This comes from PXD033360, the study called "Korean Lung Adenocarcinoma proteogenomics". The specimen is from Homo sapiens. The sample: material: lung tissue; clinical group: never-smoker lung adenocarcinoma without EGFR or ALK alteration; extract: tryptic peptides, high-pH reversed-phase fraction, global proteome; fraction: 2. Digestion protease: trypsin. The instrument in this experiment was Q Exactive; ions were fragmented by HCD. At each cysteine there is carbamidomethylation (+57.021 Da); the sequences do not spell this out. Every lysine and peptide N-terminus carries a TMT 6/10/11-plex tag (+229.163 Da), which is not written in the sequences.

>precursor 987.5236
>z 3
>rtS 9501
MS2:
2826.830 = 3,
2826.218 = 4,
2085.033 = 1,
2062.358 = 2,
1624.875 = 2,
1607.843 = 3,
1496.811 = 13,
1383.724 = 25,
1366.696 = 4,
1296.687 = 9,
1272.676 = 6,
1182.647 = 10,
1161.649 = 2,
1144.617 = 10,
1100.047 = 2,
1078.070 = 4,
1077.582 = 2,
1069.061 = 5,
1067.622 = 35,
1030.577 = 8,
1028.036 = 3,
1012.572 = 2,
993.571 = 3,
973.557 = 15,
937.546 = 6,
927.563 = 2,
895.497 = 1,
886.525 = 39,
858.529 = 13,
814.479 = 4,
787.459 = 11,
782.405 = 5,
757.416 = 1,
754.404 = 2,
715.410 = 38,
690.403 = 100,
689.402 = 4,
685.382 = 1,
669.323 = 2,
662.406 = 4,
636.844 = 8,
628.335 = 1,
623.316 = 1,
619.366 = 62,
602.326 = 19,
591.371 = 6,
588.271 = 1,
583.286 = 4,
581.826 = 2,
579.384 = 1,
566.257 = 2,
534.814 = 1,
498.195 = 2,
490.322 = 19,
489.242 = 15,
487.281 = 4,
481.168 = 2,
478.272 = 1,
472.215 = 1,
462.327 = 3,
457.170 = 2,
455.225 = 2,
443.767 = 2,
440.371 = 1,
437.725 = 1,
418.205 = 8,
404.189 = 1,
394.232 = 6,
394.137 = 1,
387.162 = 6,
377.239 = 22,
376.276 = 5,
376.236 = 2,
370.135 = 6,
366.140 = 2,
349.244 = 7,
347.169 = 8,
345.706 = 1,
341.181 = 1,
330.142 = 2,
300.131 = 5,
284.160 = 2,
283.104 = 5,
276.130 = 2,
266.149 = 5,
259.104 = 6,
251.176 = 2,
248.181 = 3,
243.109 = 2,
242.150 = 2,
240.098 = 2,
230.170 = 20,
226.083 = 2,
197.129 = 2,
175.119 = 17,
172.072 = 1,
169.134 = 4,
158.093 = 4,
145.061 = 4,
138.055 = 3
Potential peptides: {"FLEAPVSGNQQLSNDGM(ox)LVILAAGDR": "90%"}
Modifications: oxidation on M17; Elemental formula: C125[13C]4H211N34[15N]O42S; Matched intensity: 82%; Bonds covered: 18 of 25; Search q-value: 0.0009; Source protein: Cytokine-like nuclear factor N-PAC (GLYR1, Q49A26); Species: Homo sapiens; Residues whose order the peaks leave open: Q11-M17, G24-D25
Fragment annotation: internal-SG 145.061, y1-NH3 158.093, internal-PV-CO 169.134, internal-GN 172.072, y1 175.119, internal-PV 197.129, whole tag 230.170, internal-QL 242.150, internal-NQ 243.109, internal-SGN 259.104, internal-PVS-H2O 266.149, internal-PVS 284.160, internal-GNQ 300.131, y3-NH3 330.142, internal-PVSG 341.181, y3 347.169, a1 349.244, b1 377.239, internal-SGNQ 387.162, y4 418.205, internal-PVSGN 455.225, a2 462.327, y5-NH3 472.215, y5 489.242, b2 490.322, internal-PVSGNQ 583.286, a3 591.371, y6 602.326, b3 619.366, a4 662.406, b4 690.403, y7 715.410, b5 787.459, y8 814.479, a6 858.529, b6 886.525, y9 927.563, b7 973.557, b8-H2O 1012.572, b8 1030.577, y11-CH4SO 1067.622, b9 1144.617, y12-CH4SO 1182.647, b10 1272.676, y13-CH4SO 1296.687, y14-CH4SO 1383.724, y15-CH4SO 1496.811, y16-CH4SO 1624.875